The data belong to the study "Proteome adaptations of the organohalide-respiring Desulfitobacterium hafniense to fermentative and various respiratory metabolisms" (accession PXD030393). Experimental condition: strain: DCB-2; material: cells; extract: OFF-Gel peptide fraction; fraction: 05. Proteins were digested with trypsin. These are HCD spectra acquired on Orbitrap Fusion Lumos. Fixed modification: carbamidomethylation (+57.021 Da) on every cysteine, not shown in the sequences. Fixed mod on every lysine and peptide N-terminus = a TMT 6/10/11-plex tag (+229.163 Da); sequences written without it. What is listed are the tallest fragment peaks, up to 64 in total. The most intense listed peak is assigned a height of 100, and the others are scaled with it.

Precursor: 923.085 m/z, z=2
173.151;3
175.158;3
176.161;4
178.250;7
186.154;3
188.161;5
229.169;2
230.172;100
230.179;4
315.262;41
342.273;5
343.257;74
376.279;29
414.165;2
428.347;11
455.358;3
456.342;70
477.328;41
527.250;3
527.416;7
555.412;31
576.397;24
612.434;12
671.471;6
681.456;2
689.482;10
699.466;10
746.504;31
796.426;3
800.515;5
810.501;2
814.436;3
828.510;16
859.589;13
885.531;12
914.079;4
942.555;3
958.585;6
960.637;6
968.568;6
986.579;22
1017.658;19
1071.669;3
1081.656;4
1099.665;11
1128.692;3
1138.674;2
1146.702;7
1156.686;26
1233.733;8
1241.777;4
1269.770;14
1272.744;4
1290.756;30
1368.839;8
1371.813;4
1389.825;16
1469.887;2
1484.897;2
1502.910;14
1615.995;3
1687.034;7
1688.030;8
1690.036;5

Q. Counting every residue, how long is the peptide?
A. The peptide is 14 residues long.

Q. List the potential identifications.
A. IIVGSEGTLGLVTK, 0.99

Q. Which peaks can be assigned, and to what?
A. tag ion 230.172, a1 315.262, b1 343.257, y1 376.279, a2 428.347, b2 456.342, y2 477.328, a3 527.416, b3 555.412, y3 576.397, b4 612.434, y4-H2O 671.471, b5-H2O 681.456, y4 689.482, b5 699.466, y5 746.504, a6 800.515, b6-H2O 810.501, b6 828.510, y6 859.589, b7 885.531, prec-H2O^2 914.079, a8 958.585, y7 960.637, b8-H2O 968.568, b8 986.579, y8 1017.658, a9 1071.669, b9-H2O 1081.656, b9 1099.665, y9-H2O 1128.692, b10-H2O 1138.674, y9 1146.702, b10 1156.686, y10 1233.733, a11 1241.777, b11 1269.770, y11-H2O 1272.744, y11 1290.756, b12 1368.839, y12-H2O 1371.813, y12 1389.825, b13 1469.887, y13-H2O 1484.897, y13 1502.910

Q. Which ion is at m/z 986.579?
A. That's b8 at m/z 986.579, in other words the first 8 residues (IIVGSEGT), charge 1+.

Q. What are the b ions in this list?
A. b1, b2, b3, b4, b5, b6, b7, b8, b9, b10, b11, b12 and b13.

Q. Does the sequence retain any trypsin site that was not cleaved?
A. Zero missed sites.

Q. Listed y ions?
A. y1, y2, y3, y4, y5, y6, y7, y8, y9, y10, y11, y12 and y13.